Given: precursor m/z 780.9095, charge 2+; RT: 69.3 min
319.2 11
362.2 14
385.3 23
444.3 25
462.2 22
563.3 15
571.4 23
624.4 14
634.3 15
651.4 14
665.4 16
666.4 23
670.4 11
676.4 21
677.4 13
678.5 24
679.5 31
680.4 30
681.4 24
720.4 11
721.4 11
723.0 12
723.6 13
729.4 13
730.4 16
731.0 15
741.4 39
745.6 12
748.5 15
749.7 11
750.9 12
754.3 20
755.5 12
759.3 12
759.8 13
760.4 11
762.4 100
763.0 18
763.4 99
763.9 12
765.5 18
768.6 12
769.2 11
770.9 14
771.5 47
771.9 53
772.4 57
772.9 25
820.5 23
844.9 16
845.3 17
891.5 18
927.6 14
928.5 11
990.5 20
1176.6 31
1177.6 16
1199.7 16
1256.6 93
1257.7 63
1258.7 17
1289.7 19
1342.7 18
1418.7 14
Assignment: (itraq8)-GGSQGEAVGELPR
Reliability: 99%
Other candidates: none
PTMs: an iTRAQ 8-plex tag on the N-terminus
Calculated monoisotopic mass: 1559.8210 Da
Precursor mass error: -10.6 ppm
Explained intensity: 22%
Bonds covered: 7 of 12
Organism: Mus musculus
Neutral mass: 1559.804 Da
Peaks accounted for: b1 (362.2); y3 (385.3); y5 (571.4); b4 (634.3); y6 (670.4); y7 (741.4); precursor-H2O^2+ (771.9); b6 (820.5); b7 (891.5); y9 (927.6); b8 (990.5); b10 (1176.6); b10 13C (1177.6); y12 (1199.7); b11 (1289.7)

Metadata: The origin of the sample is Mus musculus. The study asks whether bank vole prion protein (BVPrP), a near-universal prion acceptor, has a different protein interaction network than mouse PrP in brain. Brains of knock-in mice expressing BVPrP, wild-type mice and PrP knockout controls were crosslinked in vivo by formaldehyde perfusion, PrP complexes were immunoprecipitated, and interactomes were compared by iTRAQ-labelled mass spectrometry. Conditions of this sample: material: brain; treatment: in vivo formaldehyde crosslinking (transcardiac perfusion); extract: anti-PrP immunoprecipitation eluate (HuM-D18 Fab), tryptic peptides. The protein sample was treated with trypsin for digestion. Precursors were fragmented using CID; instrument: Orbitrap Fusion. Fragment masses are of low resolution, good to about 0.5 m/z.